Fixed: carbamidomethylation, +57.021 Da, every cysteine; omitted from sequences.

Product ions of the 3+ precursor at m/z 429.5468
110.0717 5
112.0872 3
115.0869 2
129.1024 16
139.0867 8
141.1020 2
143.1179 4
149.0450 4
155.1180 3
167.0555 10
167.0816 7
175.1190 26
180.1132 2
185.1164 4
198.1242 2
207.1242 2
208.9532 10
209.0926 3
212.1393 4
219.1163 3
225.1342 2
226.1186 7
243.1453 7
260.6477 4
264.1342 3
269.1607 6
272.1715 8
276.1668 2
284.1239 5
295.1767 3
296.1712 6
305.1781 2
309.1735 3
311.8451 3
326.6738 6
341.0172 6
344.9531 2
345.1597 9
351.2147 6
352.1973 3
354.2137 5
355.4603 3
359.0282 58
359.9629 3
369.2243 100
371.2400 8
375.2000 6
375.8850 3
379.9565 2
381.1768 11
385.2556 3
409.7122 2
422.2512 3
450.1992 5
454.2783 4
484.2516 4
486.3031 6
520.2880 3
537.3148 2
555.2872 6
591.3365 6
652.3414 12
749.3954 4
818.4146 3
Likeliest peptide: KNKS(ph)PPADPPR
Probability: 0.99
Modified residues: phosphorylation on S4
Theoretical neutral mass: 1285.6180 Da
Precursor mass error: +0.4 ppm
Protein: Mitotic checkpoint serine/threonine-protein kinase BUB1 beta (BUB1B, O60566)
Protein's organism: Homo sapiens
Annotated peaks: 369.2243 (y3), 175.1190 (y1), 652.3414 (y6), 381.1768 (internal PPAD), 272.1715 (y2), 371.2400 (b3), 226.1186 (b2-NH3), 243.1453 (b2), 351.2147 (y3-H2O), 375.2000 (y7^2+), 269.1607 (b5-H3PO4^2+), 326.6738 (y6^2+), 555.2872 (y5), 284.1239 (internal PAD), 354.2137 (b3-NH3), 484.2516 (y4), 185.1164 (y3^2+), 749.3954 (y7), 352.1973 (y3-NH3), 112.0872 (imm(R-NH3)), 818.4146 (y8-H3PO4), 537.3148 (b5-H3PO4), 409.7122 (y8-H3PO4^2+), 225.1342 (b2-H2O)

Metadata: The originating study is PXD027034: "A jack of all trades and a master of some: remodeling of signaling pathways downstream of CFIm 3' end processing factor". The material is from Homo sapiens. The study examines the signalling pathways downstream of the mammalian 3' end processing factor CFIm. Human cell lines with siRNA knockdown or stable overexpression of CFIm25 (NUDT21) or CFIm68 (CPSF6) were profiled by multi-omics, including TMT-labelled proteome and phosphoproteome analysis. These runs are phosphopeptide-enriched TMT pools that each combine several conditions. Sample details: material: cultured cells (cell line). Acquisition instrument: Q Exactive HF.